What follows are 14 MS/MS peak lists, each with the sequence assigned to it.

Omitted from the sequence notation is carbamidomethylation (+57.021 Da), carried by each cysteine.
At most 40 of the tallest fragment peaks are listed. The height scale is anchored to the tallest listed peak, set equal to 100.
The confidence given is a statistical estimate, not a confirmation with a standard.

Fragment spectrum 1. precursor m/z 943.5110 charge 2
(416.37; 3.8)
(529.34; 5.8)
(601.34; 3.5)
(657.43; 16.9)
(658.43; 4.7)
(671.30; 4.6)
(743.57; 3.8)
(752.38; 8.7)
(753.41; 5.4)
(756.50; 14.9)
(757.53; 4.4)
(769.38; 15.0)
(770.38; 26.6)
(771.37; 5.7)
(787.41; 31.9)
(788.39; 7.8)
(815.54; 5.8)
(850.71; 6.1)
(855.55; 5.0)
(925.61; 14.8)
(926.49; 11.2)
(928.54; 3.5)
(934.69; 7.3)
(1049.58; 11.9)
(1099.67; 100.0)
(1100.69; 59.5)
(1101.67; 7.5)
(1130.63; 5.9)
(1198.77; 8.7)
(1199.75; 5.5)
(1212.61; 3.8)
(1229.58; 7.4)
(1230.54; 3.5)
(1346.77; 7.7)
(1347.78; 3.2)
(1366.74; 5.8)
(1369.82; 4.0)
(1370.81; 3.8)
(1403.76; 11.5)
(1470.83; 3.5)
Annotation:
mz,ion
416.37,y3
529.34,y4
787.41,y6
815.54,y13^2+
1099.67,b9
1470.83,b12
769.38,y6-18
657.43,b5-18
770.38,b6-18 or y6-17
934.69,parent-18^2+
1100.69,b9 isotope
Peptide call: QQRM(+15.99)DLLVVEEILQR
Probability: 90%
Alternatives: none in contention
Formula: C80H140N24O26S
Calculated monoisotopic mass: 1885.0091 Da
Mass error: -0.9 ppm

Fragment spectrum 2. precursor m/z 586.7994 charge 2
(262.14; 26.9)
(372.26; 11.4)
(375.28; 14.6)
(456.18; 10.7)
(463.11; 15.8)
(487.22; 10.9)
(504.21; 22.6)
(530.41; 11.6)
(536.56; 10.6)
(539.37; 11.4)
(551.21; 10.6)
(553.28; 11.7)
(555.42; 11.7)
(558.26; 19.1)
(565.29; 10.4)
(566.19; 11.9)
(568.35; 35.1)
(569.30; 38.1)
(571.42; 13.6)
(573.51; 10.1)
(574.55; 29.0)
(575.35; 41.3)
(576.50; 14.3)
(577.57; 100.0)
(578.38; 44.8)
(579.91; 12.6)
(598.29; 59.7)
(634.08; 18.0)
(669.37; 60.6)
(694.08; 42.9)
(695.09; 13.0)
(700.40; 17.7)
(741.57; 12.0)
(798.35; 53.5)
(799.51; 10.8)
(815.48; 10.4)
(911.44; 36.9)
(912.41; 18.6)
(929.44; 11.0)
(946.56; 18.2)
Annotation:
mz,ion
372.26,y3
598.29,y5
669.37,y6
798.35,y7
911.44,y8
262.14,b2
375.28,b3
504.21,b4
575.35,b5
929.44,b8
487.22,b4-17
558.26,b5-17
577.57,parent-18^2+
576.50,b5 isotope
799.51,y7 isotope
Peptide call: FNLEAPEQPK
Probability: 99%
Alternatives: none in contention
Formula: C53H81N13O17
Calculated monoisotopic mass: 1171.5873 Da
Mass error: -2.6 ppm

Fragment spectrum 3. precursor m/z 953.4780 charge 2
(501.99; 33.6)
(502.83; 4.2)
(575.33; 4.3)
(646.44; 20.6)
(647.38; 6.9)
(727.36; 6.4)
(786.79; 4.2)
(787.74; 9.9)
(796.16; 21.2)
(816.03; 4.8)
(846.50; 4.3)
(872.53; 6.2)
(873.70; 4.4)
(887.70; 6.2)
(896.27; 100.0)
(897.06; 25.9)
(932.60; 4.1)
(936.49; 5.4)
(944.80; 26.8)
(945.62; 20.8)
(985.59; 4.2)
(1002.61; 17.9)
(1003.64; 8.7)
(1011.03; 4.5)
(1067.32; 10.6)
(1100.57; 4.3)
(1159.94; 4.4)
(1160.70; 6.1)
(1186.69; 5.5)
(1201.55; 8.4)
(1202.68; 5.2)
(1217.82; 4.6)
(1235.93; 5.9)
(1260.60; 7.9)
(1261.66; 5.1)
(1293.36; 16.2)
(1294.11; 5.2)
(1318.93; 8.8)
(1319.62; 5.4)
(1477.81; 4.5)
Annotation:
mz,ion
646.44,y5
1002.61,y8
501.99,y8^2+
796.16,y13^2+
896.27,y15^2+
575.33,b5
1260.60,b11
872.53,y7-17
985.59,y8-17
1100.57,y9-17
1201.55,y10-17
944.80,parent-18^2+
647.38,y5 isotope
873.70,y7-17 isotope
1003.64,y8 isotope
1202.68,y10-17 isotope
1261.66,b11 isotope
Peptide call: DAEQMLTDLSRPINFR
Probability: 90%
Alternatives: none in contention
Formula: C81H132N24O27S
Calculated monoisotopic mass: 1904.9414 Da
Mass error: +0.0 ppm

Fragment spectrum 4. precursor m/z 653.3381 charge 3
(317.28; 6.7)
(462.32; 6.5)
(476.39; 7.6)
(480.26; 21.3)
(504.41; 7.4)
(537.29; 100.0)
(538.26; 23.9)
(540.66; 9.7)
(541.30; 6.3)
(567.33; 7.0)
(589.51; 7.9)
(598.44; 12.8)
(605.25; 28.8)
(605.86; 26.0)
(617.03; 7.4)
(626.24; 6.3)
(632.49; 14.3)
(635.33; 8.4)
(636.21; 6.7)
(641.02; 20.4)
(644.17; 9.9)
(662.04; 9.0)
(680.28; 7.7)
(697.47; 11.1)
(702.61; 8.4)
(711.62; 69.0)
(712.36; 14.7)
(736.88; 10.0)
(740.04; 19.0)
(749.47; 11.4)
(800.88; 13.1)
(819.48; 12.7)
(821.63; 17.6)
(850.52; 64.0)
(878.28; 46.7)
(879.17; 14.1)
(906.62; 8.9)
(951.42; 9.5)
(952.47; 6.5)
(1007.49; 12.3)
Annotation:
mz,ion
317.28,y3
480.26,y4
537.29,y5
749.47,y7
1007.49,y9
504.41,y9^2+
951.42,b9
476.39,b9^2+
540.66,b10^2+
605.25,b11^2+
711.62,b13^2+
821.63,b15^2+
878.28,b16^2+
906.62,b17^2+
740.04,y14^2+ or b14^2+
538.26,y5 isotope
952.47,b9 isotope
Peptide call: INDHLMAGVEEVLGYLGK
Probability: 90%
Alternatives: none in contention
Formula: C87H140N22O27S
Calculated monoisotopic mass: 1956.9979 Da
Mass error: -2.8 ppm
Source protein: Sodium/hydrogen exchanger (A0A8W8IUB7)
Location: 496-513

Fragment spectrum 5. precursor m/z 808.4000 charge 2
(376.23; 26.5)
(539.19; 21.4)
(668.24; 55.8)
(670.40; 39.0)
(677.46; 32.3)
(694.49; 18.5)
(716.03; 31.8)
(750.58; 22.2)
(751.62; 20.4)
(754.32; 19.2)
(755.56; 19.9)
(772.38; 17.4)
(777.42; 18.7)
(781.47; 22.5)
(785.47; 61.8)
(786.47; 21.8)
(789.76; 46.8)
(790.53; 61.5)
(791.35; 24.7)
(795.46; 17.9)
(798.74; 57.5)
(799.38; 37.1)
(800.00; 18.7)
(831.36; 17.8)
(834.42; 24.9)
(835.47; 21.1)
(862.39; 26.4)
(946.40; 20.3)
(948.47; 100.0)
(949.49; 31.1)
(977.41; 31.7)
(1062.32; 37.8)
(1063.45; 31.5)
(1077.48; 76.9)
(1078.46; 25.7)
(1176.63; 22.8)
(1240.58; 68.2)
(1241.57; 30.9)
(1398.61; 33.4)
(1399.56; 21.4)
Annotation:
mz,ion
670.40,y6
785.47,y7
948.47,y8
1077.48,y9
1240.58,y10
677.46,y11^2+
376.23,b3
539.19,b4
668.24,b5
831.36,b6
946.40,b7
1398.61,b11
799.38,parent-18^2+
786.47,y7 isotope
949.49,y8 isotope
1078.46,y9 isotope
1241.57,y10 isotope
1399.56,b11 isotope
Peptide call: DFLYEYDPELIAK
Probability: 99%
Alternatives: none in contention
Formula: C77H110N14O24
Calculated monoisotopic mass: 1614.7817 Da
Mass error: +2.3 ppm

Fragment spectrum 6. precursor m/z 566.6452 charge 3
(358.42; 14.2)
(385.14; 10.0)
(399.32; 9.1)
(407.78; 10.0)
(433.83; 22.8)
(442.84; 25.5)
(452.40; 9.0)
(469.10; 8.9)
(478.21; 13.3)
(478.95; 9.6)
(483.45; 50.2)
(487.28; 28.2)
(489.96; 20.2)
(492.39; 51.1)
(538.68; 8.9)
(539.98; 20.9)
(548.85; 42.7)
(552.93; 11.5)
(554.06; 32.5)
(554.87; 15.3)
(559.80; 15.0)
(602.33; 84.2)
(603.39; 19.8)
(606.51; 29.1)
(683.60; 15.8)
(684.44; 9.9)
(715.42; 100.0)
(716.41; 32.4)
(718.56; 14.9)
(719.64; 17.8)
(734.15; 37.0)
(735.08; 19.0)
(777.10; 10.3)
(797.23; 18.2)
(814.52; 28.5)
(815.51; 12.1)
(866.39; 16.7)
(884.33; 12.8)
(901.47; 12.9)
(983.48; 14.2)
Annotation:
mz,ion
487.28,y5
602.33,y6
715.42,y7
358.42,y7^2+
814.52,y8
407.78,y8^2+
901.47,y9
884.33,b8
983.48,b9
492.39,b9^2+
548.85,b10^2+
606.51,b11^2+
866.39,b8-18
433.83,b8-18^2+
483.45,b9-18^2+
539.98,b10-18^2+
719.64,y14^2+ or b14^2+
603.39,y6 isotope
716.41,y7 isotope
815.51,y8 isotope
Peptide call: LFGHENVSVLDGGLIK
Probability: 90%
Alternatives: none in contention
Formula: C77H124N20O23
Calculated monoisotopic mass: 1696.9148 Da
Mass error: -0.6 ppm

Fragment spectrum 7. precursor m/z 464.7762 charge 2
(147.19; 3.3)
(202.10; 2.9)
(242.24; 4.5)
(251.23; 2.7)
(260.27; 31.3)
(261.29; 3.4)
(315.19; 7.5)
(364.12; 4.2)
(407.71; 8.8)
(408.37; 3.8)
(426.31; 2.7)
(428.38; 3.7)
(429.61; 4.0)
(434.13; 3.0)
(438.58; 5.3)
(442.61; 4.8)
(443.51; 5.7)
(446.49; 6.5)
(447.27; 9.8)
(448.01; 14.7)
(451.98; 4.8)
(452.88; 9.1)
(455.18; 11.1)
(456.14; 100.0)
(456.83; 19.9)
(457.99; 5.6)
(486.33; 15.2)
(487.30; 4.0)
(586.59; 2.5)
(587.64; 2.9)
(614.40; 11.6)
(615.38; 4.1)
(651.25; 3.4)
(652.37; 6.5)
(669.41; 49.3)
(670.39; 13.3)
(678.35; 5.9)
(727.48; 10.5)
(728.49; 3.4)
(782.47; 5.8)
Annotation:
mz,ion
147.19,y1
260.27,y2
486.33,y4
614.40,y5
727.48,y6
407.71,y7^2+
202.10,b2
315.19,b3
669.41,b6
782.47,b7
242.24,y2-18
426.31,b4-17
652.37,b6-17
456.14,parent-18^2+
487.30,y4 isotope
615.38,y5 isotope
670.39,b6 isotope
728.49,y6 isotope
Peptide call: NSLKPELK
Probability: 99%
Alternatives: none in contention
Formula: C41H73N11O13
Calculated monoisotopic mass: 927.5389 Da
Mass error: -1.2 ppm

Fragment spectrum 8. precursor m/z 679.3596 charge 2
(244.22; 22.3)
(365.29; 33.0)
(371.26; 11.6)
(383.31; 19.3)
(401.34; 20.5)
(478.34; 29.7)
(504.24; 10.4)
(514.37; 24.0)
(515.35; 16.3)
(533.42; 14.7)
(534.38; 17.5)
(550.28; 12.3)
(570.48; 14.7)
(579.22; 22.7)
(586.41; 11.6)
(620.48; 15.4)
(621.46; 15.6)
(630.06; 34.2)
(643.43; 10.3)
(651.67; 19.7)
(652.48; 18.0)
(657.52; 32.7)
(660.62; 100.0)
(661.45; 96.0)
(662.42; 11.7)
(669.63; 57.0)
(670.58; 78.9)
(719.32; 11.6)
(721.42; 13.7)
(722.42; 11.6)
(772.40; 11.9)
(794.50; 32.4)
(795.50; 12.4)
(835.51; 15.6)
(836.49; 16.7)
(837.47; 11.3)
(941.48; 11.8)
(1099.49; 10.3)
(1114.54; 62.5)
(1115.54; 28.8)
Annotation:
mz,ion
244.22,y2
515.35,y5
586.41,y6
657.52,y7
794.50,y8
941.48,y9
630.06,y12^2+
772.40,b7
1114.54,b11
570.48,y11-18^2+
670.58,parent-18^2+
795.50,y8 isotope
1115.54,b11 isotope
Peptide call: VTESFHAATGIPK
Probability: 99%
Alternatives: none in contention
Formula: C61H96N16O19
Calculated monoisotopic mass: 1356.7038 Da
Mass error: +0.6 ppm

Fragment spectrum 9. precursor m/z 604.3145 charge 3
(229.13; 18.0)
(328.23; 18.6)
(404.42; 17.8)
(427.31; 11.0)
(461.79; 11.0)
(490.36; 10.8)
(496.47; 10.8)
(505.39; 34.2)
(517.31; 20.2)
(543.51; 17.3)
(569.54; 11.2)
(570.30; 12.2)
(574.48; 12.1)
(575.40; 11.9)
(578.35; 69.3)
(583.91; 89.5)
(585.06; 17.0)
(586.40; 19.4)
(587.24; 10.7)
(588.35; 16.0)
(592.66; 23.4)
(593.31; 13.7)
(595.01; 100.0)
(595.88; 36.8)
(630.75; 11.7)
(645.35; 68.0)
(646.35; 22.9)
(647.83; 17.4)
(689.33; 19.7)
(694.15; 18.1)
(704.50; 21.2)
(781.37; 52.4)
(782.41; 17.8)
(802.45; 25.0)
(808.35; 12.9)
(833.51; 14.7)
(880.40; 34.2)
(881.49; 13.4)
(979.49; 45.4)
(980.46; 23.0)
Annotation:
mz,ion
517.31,y4
588.35,y5
645.35,y6
808.35,y7
461.79,y8^2+
505.39,y9^2+
689.33,b6
802.45,b7
583.91,b10^2+
647.83,b12^2+
570.30,y5-18
229.13,a2
704.50,y13^2+ or b13^2+
646.35,y6 isotope
Peptide call: KQFGDLISNYGAIQEK
Probability: 99%
Alternatives: none in contention
Formula: C81H127N21O26
Calculated monoisotopic mass: 1809.9261 Da
Mass error: -2.5 ppm

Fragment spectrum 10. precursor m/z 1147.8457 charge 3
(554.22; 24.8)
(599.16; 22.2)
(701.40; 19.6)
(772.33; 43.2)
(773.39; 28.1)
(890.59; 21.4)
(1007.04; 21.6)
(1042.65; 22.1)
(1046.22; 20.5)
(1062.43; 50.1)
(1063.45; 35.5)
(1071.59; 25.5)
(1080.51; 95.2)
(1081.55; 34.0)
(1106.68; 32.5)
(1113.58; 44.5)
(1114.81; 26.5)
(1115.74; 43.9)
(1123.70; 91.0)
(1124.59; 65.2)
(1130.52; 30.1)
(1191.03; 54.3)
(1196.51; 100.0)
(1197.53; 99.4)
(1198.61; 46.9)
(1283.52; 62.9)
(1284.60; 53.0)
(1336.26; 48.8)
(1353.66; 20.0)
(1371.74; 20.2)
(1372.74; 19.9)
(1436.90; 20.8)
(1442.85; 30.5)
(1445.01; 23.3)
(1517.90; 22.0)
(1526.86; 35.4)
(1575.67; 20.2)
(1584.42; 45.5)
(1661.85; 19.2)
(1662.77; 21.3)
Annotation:
mz,ion
554.22,y4
701.40,y5
772.33,y6
1042.65,y9
1196.51,y11
1283.52,y12
1661.85,y15
1191.03,y22^2+
1062.43,b9
1123.70,b20^2+
1445.01,b27^2+
1007.04,b18-18^2+
773.39,y6 isotope
1063.45,b9 isotope
1284.60,y12 isotope
1662.77,y15 isotope
Peptide call: SEWRPAYGDPTGAQTYSYQSPGGNVAFYDTR
Probability: 90%
Alternatives: none in contention
Formula: C153H213N41O51
Calculated monoisotopic mass: 3440.5334 Da
Mass error: -5.3 ppm

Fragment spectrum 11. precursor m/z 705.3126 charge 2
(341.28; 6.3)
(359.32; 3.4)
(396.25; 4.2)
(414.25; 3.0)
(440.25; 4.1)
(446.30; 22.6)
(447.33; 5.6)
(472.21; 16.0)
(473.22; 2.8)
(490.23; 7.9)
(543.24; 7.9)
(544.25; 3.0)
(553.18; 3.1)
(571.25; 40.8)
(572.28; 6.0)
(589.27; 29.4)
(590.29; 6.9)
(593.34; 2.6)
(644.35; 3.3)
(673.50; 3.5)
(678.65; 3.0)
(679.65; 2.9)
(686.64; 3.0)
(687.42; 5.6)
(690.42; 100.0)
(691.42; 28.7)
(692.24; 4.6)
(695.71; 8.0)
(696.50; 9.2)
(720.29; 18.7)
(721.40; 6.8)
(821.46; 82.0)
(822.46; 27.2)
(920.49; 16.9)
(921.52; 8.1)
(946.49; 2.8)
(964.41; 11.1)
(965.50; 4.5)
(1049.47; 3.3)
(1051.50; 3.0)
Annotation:
mz,ion
446.30,y4
593.34,y5
690.42,y6
821.46,y7
920.49,y8
1051.50,y9
490.23,b5
589.27,b6
720.29,b7
964.41,b9
341.28,b4-18
472.21,b5-18
571.25,b6-18
946.49,b9-18
1049.47,a10
696.50,parent-18^2+
447.33,y4 isotope
590.29,b6 isotope
691.42,y6 isotope
721.40,b7 isotope
822.46,y7 isotope
921.52,y8 isotope
965.50,b9 isotope
Peptide call: EGGDMVMPFP(+15.99)SAR
Probability: 98%
Alternatives: none in contention
Formula: C59H92N16O20S2
Calculated monoisotopic mass: 1408.6115 Da
Mass error: -0.6 ppm

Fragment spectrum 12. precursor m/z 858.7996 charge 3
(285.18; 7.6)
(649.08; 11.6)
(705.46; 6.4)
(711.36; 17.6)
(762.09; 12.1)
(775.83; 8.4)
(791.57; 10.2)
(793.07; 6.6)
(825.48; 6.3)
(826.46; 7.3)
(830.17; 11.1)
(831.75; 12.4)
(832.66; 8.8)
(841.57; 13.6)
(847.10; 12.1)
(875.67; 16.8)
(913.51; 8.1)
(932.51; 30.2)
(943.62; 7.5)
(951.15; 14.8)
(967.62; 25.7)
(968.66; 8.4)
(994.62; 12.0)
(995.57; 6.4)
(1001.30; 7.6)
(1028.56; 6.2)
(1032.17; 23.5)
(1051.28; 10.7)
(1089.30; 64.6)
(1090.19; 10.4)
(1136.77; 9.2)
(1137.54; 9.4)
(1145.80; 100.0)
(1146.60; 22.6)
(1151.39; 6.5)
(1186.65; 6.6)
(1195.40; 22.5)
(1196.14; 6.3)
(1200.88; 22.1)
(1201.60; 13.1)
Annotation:
mz,ion
711.36,y6
826.46,y7
913.51,y8
1028.56,y9
649.08,y11^2+
705.46,y12^2+
762.09,y13^2+
875.67,y15^2+
967.62,y17^2+
1032.17,y18^2+
1089.30,y19^2+
1145.80,y20^2+
1195.40,y21^2+
285.18,b3
825.48,b8
831.75,b15^2+
1151.39,b21^2+
1200.88,b22^2+
1136.77,y20-18^2+
932.51,b17^2+ or y16^2+
Peptide call: NAVLNEAINLIIHMDSDPNLLVR
Probability: 90%
Alternatives: none in contention
Formula: C112H188N32O35S
Calculated monoisotopic mass: 2573.3636 Da
Mass error: +5.2 ppm

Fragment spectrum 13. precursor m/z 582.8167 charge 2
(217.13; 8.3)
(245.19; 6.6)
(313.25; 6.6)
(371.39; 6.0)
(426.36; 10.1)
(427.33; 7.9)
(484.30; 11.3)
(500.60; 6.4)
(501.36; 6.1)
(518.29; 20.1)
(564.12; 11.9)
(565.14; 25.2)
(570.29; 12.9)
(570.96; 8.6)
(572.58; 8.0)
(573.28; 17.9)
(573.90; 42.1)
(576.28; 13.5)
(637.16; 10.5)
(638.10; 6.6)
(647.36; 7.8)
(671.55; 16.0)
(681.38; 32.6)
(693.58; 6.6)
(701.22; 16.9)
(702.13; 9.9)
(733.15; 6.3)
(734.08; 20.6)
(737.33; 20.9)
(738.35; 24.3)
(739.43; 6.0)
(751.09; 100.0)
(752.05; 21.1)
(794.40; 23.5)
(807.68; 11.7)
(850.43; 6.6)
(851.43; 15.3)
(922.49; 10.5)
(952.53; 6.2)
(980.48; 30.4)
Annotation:
mz,ion
518.29,y4
681.38,y5
794.40,y6
980.48,y8
371.39,b4
484.30,b5
647.36,b6
573.90,parent-18^2+
Peptide call: ALGELYTLER
Probability: 90%
Alternatives: none in contention
Formula: C52H85N13O17
Calculated monoisotopic mass: 1163.6186 Da
Mass error: +0.2 ppm

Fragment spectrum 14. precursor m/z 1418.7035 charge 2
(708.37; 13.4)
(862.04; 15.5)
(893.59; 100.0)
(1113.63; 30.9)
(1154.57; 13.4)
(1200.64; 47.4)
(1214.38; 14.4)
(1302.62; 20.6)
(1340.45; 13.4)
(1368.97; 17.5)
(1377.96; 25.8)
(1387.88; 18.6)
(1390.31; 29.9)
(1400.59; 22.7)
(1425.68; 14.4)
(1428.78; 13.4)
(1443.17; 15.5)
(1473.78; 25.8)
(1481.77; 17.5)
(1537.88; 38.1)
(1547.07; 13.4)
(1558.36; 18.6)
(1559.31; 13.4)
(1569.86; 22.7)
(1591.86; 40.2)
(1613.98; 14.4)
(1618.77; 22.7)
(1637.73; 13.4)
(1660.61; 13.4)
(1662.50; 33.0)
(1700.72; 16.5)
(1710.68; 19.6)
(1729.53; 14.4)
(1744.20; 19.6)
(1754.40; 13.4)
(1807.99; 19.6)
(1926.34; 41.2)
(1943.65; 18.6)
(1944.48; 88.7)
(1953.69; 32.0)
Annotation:
mz,ion
893.59,y7
1113.63,y9
1200.64,y10
1428.78,y12
1591.86,y13
1807.99,y15
1537.88,b14
1618.77,b15-18
Peptide call: VDATVETELASEYEVSGYPTLFLFR
Probability: 90%
Alternatives: none in contention
Formula: C130H194N28O43
Calculated monoisotopic mass: 2835.3855 Da
Mass error: +2.5 ppm

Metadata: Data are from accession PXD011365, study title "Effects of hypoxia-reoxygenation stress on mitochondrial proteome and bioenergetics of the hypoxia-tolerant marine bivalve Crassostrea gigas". organism=Magallana gigas. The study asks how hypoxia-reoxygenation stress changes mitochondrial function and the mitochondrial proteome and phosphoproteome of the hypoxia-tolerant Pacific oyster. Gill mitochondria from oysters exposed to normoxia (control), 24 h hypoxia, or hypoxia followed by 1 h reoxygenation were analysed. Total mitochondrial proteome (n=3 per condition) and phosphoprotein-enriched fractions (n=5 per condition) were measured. Digestion was done with trypsin. Fragment m/z values are accurate only to about 0.5.